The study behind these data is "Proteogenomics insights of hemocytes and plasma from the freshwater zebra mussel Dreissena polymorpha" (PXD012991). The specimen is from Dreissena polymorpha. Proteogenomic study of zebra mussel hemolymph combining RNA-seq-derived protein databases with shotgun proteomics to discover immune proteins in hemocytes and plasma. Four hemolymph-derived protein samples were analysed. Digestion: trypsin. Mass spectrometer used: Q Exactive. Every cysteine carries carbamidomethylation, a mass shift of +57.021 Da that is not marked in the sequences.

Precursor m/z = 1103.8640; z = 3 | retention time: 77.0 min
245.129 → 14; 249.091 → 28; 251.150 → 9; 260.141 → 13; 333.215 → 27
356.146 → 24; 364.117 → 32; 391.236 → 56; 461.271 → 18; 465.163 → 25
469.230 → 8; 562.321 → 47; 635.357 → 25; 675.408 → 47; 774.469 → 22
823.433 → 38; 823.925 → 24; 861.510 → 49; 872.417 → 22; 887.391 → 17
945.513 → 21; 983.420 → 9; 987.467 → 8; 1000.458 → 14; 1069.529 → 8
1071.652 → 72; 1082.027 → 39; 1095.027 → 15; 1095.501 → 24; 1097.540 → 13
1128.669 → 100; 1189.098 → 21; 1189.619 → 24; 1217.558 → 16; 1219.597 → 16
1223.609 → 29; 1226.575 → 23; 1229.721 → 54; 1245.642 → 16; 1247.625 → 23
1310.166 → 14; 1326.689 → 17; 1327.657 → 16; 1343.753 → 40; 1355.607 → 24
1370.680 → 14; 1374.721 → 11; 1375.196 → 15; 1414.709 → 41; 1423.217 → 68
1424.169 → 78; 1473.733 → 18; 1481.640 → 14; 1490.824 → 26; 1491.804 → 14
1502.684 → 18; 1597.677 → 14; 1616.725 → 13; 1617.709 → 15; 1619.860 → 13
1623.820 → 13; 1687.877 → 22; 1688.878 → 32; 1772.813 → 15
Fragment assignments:
y3 +SVK: 333.215
y4 +Q: 461.271
y5 +T: 562.321
y6 +L: 675.408
y7 +V: 774.469
y8 +S: 861.510
y10 +PL: 1071.652
y11 +G: 1128.669
y12 +T: 1229.721
y13 +N: 1343.753
y14 +F: 1490.824
y15 +E: 1619.860
y21 2+: 1189.098
y22 2+ +L: 1245.642
y23 2+ +E: 1310.166
y25 2+ +PE: 1423.217
y26 2+ +T: 1473.733
b3 +SEM(ox): 364.117
b4 +T: 465.163
y25-NH3 2+: 1414.709
internal-M(ox)T: 249.091
internal-PEE: 356.146
internal-PEEL: 469.230
Top hit: SEM(ox)TPEELSQREQEEFNTGPLSVLTQSVK [confident, 99%]
Chemical formula: C139H225N37O54S
Calculated mass: 3308.5718 Da
Explained intensity: 49%
Bond coverage: 17 of 28
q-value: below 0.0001
Protein match: Small nuclear ribonucleoprotein Sm D2 (DPMN_094734, A0A9D4L5L1)
Residues: 10-38
Precursor neutral mass: 3308.570 Da
Order not shown by the fragments: S1-M3, P5-E6, S9-E14, P20-L21, S27-K29